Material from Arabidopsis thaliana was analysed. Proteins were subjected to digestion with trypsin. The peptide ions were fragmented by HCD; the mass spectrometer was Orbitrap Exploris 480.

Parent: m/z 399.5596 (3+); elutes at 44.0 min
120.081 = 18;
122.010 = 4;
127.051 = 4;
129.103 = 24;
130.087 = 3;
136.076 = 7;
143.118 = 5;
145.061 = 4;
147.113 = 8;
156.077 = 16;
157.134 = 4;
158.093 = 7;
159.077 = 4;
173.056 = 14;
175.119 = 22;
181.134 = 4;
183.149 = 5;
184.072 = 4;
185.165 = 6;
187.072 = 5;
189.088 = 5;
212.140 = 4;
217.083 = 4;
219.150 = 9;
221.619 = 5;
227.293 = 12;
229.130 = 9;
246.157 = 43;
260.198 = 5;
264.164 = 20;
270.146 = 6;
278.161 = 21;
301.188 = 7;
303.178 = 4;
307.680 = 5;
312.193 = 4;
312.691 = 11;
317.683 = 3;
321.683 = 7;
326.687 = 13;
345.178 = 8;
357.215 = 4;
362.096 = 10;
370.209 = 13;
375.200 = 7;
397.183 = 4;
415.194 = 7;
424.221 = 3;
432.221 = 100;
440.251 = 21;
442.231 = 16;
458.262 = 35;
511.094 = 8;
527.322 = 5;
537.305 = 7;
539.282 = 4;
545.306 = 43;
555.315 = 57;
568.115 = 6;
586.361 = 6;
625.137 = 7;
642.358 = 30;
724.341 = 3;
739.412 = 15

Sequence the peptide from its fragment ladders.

Neutral precursor mass: 1195.657 Da, from m/z 399.5596 at charge 3+.

y ions, from the C-terminus, starting at water plus a proton (19.018):
y1 175.119: +156.101 = R
y2 246.157: +71.038 = A
y3 375.200: +129.043 = E
y4 432.221: +57.021 = G
y5 545.306: +113.085 = L/I
y6 642.358: +97.052 = P
y7 739.412: +97.054 = P
Last y ion to MH+: 457.25 = a gap (residues unknown)

Start at 1.007 (a proton) and follow the b series from the N-terminus:
b2 217.083: +216.076 = a gap that may be D + T, or E + S (this step gives no order)
b3 345.178: +128.095 = K
b4 458.262: +113.084 = L/I
b5 555.315: +97.053 = P

Combined: <216.076>KLPPLGEAR. These steps give only the mass of each gap. Read L as L or I.

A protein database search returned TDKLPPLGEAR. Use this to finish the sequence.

Gap 216.076 -> TD (216.075)
Whole peptide: calculated 1195.656 Da, measured 1195.657.

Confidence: high
Peaks accounted for:
158.09,y1-NH3
159.08,int(GE-CO)
175.12,y1
187.07,int(GE)
189.09,a2
217.08,b2
229.13,y2-NH3
246.16,y2
278.16,b5 2+
317.68,b6-H2O 2+
321.68,y6 2+
326.69,b6 2+
345.18,b3
357.22,int(DKL)
370.21,y7 2+
375.20,y3
415.19,y4-NH3
432.22,y4
440.25,b4-H2O
458.26,b4
527.32,a5
537.31,b5-H2O
545.31,y5
555.32,b5
642.36,y6
739.41,y7